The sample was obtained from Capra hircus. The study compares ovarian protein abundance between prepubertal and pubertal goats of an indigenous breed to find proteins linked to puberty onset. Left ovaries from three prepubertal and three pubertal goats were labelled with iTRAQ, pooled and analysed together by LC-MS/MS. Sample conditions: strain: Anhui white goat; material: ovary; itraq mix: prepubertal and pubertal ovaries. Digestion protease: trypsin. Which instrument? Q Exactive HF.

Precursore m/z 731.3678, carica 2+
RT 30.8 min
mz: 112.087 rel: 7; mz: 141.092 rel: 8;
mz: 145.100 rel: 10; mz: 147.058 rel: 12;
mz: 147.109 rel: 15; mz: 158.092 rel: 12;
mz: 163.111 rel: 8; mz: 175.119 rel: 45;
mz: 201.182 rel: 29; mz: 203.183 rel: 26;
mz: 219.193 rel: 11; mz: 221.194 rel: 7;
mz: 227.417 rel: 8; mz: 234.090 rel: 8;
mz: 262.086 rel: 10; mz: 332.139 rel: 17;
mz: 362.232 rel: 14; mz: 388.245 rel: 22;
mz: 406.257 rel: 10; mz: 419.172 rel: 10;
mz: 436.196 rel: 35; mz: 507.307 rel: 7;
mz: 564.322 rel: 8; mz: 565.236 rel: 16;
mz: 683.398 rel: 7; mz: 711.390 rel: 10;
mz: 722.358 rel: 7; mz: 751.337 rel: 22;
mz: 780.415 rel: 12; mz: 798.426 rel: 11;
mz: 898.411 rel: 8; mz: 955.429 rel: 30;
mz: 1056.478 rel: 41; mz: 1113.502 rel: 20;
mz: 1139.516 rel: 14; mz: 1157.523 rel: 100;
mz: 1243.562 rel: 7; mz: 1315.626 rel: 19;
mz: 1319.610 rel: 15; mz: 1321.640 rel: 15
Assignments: y1 +R = 175.119 | y3 +SC(+71.04) = 436.196 | y4 +E = 565.236 | y6 +SV = 751.337 | y7 +F = 898.411 | y8 +G = 955.429 | y9 +T = 1056.478 | b1 +(+304.21)-T = 406.257 | b2 +T = 507.307 | b3 +G = 564.322 | b4 +F = 711.390 | b5 +S = 798.426 | y1-17 = 158.092 | y2-17 = 332.139 | y3-17 = 419.172 | b5-18 = 780.415 | a4 = 683.398 | precursor-18^2 = 722.358 | int(SC(+71.04)-28) = 234.090 | int(SC(+71.04)) = 262.086 | R-17 immonium = 112.087
Peptide candidates:
* (+304.21)-TTGFSVESC(+71.04)R (75%)
* none of these (25%)